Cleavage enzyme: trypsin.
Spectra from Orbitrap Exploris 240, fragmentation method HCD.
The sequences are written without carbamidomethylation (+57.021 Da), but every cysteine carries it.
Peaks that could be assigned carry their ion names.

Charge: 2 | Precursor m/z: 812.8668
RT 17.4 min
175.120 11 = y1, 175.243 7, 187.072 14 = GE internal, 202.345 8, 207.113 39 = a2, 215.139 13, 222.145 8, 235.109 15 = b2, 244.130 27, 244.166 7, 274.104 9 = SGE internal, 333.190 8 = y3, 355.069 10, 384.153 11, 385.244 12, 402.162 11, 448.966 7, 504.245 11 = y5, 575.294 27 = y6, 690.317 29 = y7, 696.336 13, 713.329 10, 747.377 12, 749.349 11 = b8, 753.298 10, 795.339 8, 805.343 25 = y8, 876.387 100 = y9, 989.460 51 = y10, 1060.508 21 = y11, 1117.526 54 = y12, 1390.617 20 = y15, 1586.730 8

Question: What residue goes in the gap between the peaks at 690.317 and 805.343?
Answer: Gap 115.026: aspartate (D), residue mass 115.027.

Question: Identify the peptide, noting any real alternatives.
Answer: AYSGEGAIADDAGNASR, probability 99%

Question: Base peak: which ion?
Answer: m/z 876.387 represents y9, namely the last 9 residues (ADDAGNASR), charge 1+.

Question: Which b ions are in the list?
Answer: b2 and b8.

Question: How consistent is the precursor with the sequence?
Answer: m/z (calc) = 812.8635; error = +4.0 ppm.